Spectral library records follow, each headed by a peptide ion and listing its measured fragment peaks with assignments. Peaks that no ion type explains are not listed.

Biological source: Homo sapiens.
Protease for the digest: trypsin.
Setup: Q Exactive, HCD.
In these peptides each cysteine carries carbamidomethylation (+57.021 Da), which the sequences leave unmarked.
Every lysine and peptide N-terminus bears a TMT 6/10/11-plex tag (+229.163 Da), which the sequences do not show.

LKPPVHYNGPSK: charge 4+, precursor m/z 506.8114
(136.076,244) = imm(Y);
(230.170,999) = cleaved tag;
(280.683,71) = y3++;
(315.259,28) = a1;
(343.254,53) = b1;
(350.760,311) = b2++;
(376.276,538) = y1;
(377.585,57) = b6+++;
(399.287,71) = b3++;
(463.308,372) = y2;
(469.954,51) = b8+++;
(497.346,852) = b5++;
(502.557,27) = p-NH3++++;
(560.361,180) = y3;
(565.877,151) = b6++;
(617.382,228) = y4;
(672.516,53) = a2;
(700.513,104) = b2;
(714.397,96) = y5-NH3;
(731.425,132) = y5;
(894.488,55) = y6
Estimated probability: 99%

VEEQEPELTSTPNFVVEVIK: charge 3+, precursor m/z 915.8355
(120.081,30) = imm(F);
(184.108,48) = int PN-CO;
(199.108,101) = int TP;
(212.103,389) = int PN;
(215.139,32) = int LT;
(227.103,304) = int EP;
(229.119,57) = int VE;
(230.170,236) = cleaved tag;
(234.124,24) = int NF-CO;
(262.119,30) = int NF;
(301.244,50) = a1;
(328.187,40) = int VVE;
(329.239,101) = b1;
(340.187,93) = int PEL;
(359.172,370) = int PNF;
(376.276,580) = y1;
(430.287,25) = a2;
(458.241,122) = int PNFV;
(458.282,136) = b2;
(489.360,491) = y2;
(557.310,33) = int PNFVV;
(559.330,34) = a3;
(587.325,188) = b3;
(588.429,292) = y3;
(686.352,42) = int PNFVVE;
(687.393,60) = a4;
(699.461,46) = y4-H2O;
(715.384,327) = b4;
(717.472,350) = y4;
(816.431,167) = a5;
(816.541,403) = y5;
(826.417,34) = b5-H2O;
(827.403,29) = b5-NH3;
(844.426,999) = b5;
(941.480,35) = b6;
(1042.527,73) = a7;
(1053.502,23) = b7-NH3;
(1062.678,46) = y7;
(1070.522,455) = b7;
(1155.612,36) = a8;
(1183.606,138) = b8;
(1266.642,50) = b9-H2O;
(1273.774,155) = y9;
(1284.655,74) = b9;
(1353.675,46) = b10-H2O;
(1371.686,31) = b10;
(1454.724,60) = b11-H2O;
(1472.738,45) = b11
Estimated probability: 99%

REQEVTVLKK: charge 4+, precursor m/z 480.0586
(230.170,999) = cleaved tag;
(258.160,100) = b2++;
(313.677,64) = b3-NH3++;
(322.190,79) = b3++;
(367.270,133) = y2++;
(376.276,742) = y1;
(386.711,280) = b4++;
(423.812,280) = y3++;
(436.245,119) = b5++;
(473.347,164) = y4++;
(477.764,162) = b6-H2O++;
(486.769,220) = b6++;
(498.288,179) = b2-NH3;
(515.315,125) = b2;
(523.870,479) = y5++;
(536.306,78) = b7++;
(573.404,152) = y6++;
(626.345,214) = b3-NH3;
(755.388,219) = b4-NH3;
(772.415,99) = b4;
(972.531,96) = b6
Estimated probability: 99%

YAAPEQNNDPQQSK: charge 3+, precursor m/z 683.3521
(198.124,65) = int PQ-CO;
(199.108,24) = int PE-CO;
(226.118,223) = int PQ;
(227.102,66) = int PE;
(229.093,21) = int NN;
(230.170,359) = cleaved tag;
(287.181,21) = y3-H2O++;
(337.151,17) = int PEQ-H2O;
(344.121,22) = int NND;
(351.210,104) = y4-H2O++;
(354.177,70) = int PQQ;
(355.161,101) = int PEQ;
(365.238,81) = a1;
(376.275,261) = y1;
(393.233,256) = b1;
(400.228,94) = y5-NH3++;
(408.742,99) = y5++;
(436.275,80) = a2;
(463.308,495) = y2;
(464.271,490) = b2;
(507.312,114) = a3;
(535.308,999) = b3;
(573.356,69) = y3-H2O;
(574.339,160) = y3-NH3;
(591.366,397) = y3;
(698.271,48) = int PEQNND;
(702.400,125) = y4-NH3;
(719.424,90) = y4;
(733.408,64) = a5;
(761.403,248) = b5;
(816.477,443) = y5;
(861.468,19) = a6;
(889.460,71) = b6;
(1003.501,25) = b7;
(1215.542,24) = b9-NH3;
(1232.573,72) = b9
Estimated probability: 99%

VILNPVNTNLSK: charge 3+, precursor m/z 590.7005
(169.133,116) = int PV-CO;
(197.129,34) = int PV;
(198.088,15) = int NT-H2O;
(200.139,16) = int LN-CO;
(216.098,77) = int NT;
(228.134,47) = int LN;
(230.170,450) = cleaved tag;
(301.243,43) = a1;
(311.172,39) = int NPV;
(329.238,187) = b1;
(376.276,383) = y1;
(442.322,328) = b2;
(463.307,369) = y2;
(555.406,310) = b3;
(576.393,125) = y3;
(641.455,90) = a4;
(669.450,999) = b4;
(673.405,14) = y4-NH3;
(690.434,93) = y4;
(766.503,36) = b5;
(791.483,58) = y5;
(865.569,57) = b6;
(887.512,41) = y6-H2O;
(888.500,55) = y6-NH3;
(905.523,126) = y6;
(979.614,13) = b7
Estimated probability: 99%